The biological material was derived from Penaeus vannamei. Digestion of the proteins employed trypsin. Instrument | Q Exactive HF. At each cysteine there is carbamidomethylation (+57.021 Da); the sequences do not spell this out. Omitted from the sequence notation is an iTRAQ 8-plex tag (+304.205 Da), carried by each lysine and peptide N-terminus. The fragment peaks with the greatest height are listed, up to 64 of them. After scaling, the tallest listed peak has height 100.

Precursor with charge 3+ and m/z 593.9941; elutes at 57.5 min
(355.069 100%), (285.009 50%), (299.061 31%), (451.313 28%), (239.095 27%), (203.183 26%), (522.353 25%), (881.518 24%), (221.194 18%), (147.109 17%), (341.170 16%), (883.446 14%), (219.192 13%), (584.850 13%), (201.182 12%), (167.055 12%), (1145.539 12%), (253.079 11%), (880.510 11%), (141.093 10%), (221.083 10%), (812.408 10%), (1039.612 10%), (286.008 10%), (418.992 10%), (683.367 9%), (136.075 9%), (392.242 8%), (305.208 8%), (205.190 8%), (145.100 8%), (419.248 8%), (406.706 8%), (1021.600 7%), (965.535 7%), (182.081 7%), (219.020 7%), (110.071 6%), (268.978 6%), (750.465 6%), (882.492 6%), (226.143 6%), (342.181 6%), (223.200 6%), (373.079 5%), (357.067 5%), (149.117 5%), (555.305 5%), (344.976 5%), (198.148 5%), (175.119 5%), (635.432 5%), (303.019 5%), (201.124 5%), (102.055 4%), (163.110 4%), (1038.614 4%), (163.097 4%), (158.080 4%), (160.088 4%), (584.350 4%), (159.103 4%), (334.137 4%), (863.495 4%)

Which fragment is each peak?
451.313 y1 | 522.353 y2 | 635.432 y3 | 750.465 y4 | 392.242 b1 | 555.305 b2 | 683.367 b3 | 812.408 b4 | 883.446 b5 | 1145.539 b7 | 880.510 y5-NH3 | 102.055 imm. E | 136.075 imm. Y

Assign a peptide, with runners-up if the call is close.
SYQEAFDIAK
Match confidence: 0.99

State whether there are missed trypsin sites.
Zero.

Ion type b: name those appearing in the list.
b1, b2, b3, b4, b5 and b7.